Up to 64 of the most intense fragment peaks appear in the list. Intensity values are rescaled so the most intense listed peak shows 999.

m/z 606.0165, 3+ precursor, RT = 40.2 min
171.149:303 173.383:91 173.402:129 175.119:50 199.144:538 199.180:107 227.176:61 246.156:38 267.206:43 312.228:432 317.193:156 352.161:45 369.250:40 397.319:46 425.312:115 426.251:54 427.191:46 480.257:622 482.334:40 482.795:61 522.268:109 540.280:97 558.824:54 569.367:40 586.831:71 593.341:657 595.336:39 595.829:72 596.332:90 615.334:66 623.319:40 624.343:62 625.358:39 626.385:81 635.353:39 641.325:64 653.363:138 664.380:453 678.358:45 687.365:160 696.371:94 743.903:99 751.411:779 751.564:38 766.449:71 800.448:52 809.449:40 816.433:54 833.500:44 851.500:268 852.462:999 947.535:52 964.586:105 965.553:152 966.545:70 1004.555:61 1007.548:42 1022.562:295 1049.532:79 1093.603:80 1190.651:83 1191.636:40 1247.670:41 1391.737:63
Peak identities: y1 at 175.119, y2 at 246.156, y3 at 317.193, y4 at 480.257, y5 at 593.341, y6 at 664.380, y7 at 751.411, y8 at 852.462, y9 at 965.553, y10 at 1022.562, y11 at 1093.603, y12 at 1190.651, y12^2+ at 595.829, y13 at 1247.670, y13^2+ at 624.343, y15 at 1391.737, y15^2+ at 696.371, y17^2+ at 809.449, b2 at 199.144, b3 at 312.228, b4 at 425.312, b5 at 482.334, b6 at 569.367, b7 at 626.385, b10 at 851.500, b11 at 964.586, y9-18 at 947.535, y10-18 at 1004.555, y12-18^2+ at 586.831, y13-18^2+ at 615.334, y15-18^2+ at 687.365, y16-18^2+ at 743.903, y17-18^2+ at 800.448, b10-18 at 833.500, a2 at 171.149, a4 at 397.319, int. II-28 at 199.180, int. II at 227.176, y12^2+ iso1 at 596.332
Best match: VVIIGSGPAGLTSAIYAAR
Reliability: very strong, 99%
Monoisotopic mass: 1815.0254 Da; Error: +1.2 ppm; Matched intensity: 83%; Backbone bonds with an ion: 17 of 18; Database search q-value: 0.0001; Source protein: Thioredoxin reductase (trxB, A0A0D8FW26); Taxon: Ferrimicrobium acidiphilum; Order taken from the database: none

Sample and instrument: Sample origin: Ferrimicrobium acidiphilum DSM 19497. Recorded for this sample: run type: fraction series; strain: DSM 19497; material: cells; fraction: basic reverse phase fraction 04. Peptides were produced with trypsin as the protease. Spectra were recorded on Orbitrap Fusion using HCD fragmentation.